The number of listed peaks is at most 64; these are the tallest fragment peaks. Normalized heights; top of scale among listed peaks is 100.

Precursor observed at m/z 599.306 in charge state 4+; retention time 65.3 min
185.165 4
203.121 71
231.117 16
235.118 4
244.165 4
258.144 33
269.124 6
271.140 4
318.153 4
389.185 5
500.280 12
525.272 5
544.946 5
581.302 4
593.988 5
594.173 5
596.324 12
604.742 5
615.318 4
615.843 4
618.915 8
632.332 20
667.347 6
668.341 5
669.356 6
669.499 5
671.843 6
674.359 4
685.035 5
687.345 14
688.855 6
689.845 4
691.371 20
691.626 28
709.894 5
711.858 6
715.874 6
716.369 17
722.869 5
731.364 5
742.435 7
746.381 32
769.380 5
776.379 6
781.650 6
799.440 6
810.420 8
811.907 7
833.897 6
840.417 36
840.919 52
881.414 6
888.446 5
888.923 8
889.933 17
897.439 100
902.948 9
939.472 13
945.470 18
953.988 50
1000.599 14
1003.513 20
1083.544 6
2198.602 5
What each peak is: 632.332 = y10^2 | 689.845 = y11^2 +D | 746.381 = y12^2 +L | 811.907 = y13^2 +M | 840.417 = y14^2 +G | 897.439 = y15^2 +N | 953.988 = y16^2 +L | 669.356 = y17^3 +V | 231.117 = b2 +MV | 318.153 = b3 +S | 389.185 = b4 +A | 889.933 = b16^2 | 1003.513 = b18^2 +RA | 258.144 = y2-17 | 888.446 = y15-18^2 | 888.923 = y15-17^2 | 945.470 = y16-17^2 | 881.414 = b16-17^2 | 203.121 = a2 | 840.919 = y14^2 M+1
Candidate peptides:
1. MVSAVLNGMLDQSFRERANQK (almost certain)
Elemental formula: C100H168N32O32S2 | Calculated mass: 2393.1944 Da | Protein match: DNA-dependent protein kinase catalytic subunit (PRKDC, P78527) | Protein positions: 1592-1612 | Observed mass: 2393.195 Da

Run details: The origin of the sample is Homo sapiens. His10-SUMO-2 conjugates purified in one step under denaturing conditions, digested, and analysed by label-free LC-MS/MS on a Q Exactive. Recorded for this sample: strain: U2OS; treatment: hydroxyurea; time: 2 h; extract: His10-SUMO-2 conjugate purification (denaturing). The protease here was trypsin. Fragmentation = HCD.